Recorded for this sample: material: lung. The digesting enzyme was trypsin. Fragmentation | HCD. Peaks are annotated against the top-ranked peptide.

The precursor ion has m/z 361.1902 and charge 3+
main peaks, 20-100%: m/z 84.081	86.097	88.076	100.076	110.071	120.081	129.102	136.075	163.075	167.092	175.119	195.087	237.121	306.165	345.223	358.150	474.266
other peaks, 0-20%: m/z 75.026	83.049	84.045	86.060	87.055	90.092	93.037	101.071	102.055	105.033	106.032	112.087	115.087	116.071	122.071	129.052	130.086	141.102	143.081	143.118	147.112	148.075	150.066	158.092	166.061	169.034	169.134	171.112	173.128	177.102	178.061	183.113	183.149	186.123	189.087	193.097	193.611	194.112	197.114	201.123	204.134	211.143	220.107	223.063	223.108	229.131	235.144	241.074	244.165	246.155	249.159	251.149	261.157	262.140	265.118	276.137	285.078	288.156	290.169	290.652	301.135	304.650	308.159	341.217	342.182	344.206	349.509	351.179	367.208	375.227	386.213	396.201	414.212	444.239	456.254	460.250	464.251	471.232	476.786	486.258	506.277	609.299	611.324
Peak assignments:
y1 +R 175.119
y2 +A 246.155
y3 +V 345.223
y4 +E 474.266
y5 +H 611.324
y5²⁺ 306.165
y7²⁺ +YL 444.239
y8³⁺ +H 342.182
b2 +GH 195.087
b3 +Y 358.150
b4 +L 471.232
b5²⁺ +H 304.650
y1-NH3 158.092
y2-NH3 229.131
y4-H2O 456.254
a2 167.092
int. HYL 414.212
Imm-E-H2O 84.045
Imm-L/I 86.097
Imm-E 102.055
Imm-H 110.071
Imm-R-NH3 112.087
Imm-Y 136.075
Hits: {"GHYLHEVAR": "confident"}
PTMs: none
Chemical formula: C48H72N16O13
Calculated monoisotopic mass: 1080.5465 Da
Error: +2.1 ppm
Bonds covered: 8 of 8
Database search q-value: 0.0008
Precursor neutral mass: 1080.549 Da
Specificity: one end was not made by the enzyme
Order not shown by the fragments: none